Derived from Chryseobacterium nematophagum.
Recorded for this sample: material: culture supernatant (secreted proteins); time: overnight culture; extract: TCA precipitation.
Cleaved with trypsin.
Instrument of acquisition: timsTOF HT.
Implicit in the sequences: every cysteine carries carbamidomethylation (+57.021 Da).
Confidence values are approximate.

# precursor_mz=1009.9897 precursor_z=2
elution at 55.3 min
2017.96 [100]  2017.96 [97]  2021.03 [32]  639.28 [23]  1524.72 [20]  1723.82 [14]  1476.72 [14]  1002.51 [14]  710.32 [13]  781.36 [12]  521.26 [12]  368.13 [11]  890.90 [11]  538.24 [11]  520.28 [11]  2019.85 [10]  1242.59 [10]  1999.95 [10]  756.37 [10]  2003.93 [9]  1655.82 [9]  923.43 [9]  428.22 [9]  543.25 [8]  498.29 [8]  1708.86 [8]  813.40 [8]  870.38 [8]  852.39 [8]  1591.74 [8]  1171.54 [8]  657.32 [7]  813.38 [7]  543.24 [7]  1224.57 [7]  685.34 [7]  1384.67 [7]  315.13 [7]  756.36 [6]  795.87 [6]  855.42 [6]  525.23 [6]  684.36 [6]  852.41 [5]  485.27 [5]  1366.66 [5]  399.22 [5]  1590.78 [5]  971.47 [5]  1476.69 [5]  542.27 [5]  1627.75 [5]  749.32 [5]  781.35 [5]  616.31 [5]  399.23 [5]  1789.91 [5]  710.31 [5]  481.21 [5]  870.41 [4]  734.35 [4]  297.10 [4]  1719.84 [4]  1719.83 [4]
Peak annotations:
1476.72 y12
1002.51 y8
428.22 b4
870.38 b8
852.39 b8-H2O
1591.74 y13
543.24 b5
685.34 y5
315.13 b3
756.36 y6
855.42 y7
525.23 b5-H2O
Suggested sequence: EGQIDPETFFVAYSYPR
Chance of being right: 0.90
Monoisotopic mass: 2017.9422 Da | Mass error: +11.2 ppm | Intensity explained: 14% | Cleavages seen: 8 of 16 | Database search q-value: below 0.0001 | Residues whose order the peaks leave open: E1-Q3, P6-T8, Y13-R17